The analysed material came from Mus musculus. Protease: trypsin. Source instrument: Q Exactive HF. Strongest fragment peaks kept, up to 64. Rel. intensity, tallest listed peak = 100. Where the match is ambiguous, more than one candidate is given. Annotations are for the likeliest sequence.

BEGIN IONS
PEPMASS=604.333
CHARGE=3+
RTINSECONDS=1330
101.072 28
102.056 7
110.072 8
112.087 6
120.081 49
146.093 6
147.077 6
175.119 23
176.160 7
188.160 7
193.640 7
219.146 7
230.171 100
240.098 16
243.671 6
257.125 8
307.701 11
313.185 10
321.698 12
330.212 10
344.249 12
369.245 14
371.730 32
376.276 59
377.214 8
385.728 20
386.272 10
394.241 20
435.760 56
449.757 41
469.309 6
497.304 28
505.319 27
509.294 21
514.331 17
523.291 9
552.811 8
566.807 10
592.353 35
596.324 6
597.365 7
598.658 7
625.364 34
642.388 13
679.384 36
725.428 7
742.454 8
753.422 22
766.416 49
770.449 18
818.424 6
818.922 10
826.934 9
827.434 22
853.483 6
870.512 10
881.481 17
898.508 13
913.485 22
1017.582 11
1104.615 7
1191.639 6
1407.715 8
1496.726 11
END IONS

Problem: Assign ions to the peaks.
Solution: immonium Q = 101.072, immonium E = 102.056, immonium R-NH3 = 112.087, immonium F = 120.081, b1 2+ = 193.640, intact tag = 230.171, int. QQ = 257.125, b3-NH3 2+ = 313.185, b3 2+ = 321.698, y1 = 376.276, b4-NH3 2+ = 377.214, b4 2+ = 385.728, b1 = 386.272, b5 2+ = 449.757, b2-NH3 = 497.304, y2 = 505.319, b2 = 514.331, b6 2+ = 523.291, b7 2+ = 566.807, y3 = 592.353, prec-NH3 3+ = 598.658, b3-NH3 = 625.364, b3 = 642.388, y4 = 679.384, a4 = 742.454, b4-NH3 = 753.422, y5 = 766.416, b4 = 770.449, a5 = 870.512, b5-NH3 = 881.481, b5 = 898.508, y6 = 913.485, y10-H2O = 1407.715

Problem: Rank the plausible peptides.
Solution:
- (tmt)-RQQQQFSSSEK(tmt)	near certain

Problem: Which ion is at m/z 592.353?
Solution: m/z 592.353 represents y3, namely the last 3 residues (SEK), charge 1+.

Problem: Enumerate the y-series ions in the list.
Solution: y1, y2, y3, y4, y5 and y6.